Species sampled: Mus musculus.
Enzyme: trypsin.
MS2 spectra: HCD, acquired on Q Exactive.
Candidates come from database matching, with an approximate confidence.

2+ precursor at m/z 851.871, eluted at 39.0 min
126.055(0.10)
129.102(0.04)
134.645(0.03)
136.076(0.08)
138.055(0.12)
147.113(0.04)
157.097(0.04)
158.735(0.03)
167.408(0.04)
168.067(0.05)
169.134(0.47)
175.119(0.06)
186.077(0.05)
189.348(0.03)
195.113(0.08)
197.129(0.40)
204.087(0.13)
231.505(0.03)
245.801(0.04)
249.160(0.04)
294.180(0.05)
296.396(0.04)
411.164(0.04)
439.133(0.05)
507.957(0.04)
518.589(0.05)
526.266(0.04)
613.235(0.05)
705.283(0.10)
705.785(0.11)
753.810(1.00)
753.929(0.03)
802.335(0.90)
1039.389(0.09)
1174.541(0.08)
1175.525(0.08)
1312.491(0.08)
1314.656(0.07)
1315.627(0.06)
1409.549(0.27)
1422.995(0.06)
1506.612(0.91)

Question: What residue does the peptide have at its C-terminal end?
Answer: Arginine (R).

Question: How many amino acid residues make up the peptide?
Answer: 14 residues.

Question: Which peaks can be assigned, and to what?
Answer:
m/z 169.134: a2
m/z 175.119: y1
m/z 195.113: int PP
m/z 197.129: b2
m/z 294.180: b3
m/z 613.235: y9++
m/z 705.283: y11++
m/z 705.785: y11++ isotope
m/z 753.810: y12++
m/z 802.335: y13++
m/z 1039.389: y8
m/z 1312.491: y10
m/z 1409.549: y11
m/z 1506.612: y12

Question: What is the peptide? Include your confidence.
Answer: VPPPSWSEQC[+57.0215]EC[+57.0215]AR
Confidence in the match: very strong, 99%

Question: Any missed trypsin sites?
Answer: Missed sites: 0.

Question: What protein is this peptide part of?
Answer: MKIAA1232 protein (Dlg3, Q80TH1), residues 78 to 91.

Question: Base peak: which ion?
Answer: m/z 753.810 is due to y12++, that is, the last 12 residues (PPSWSEQCECAR), charge 2+.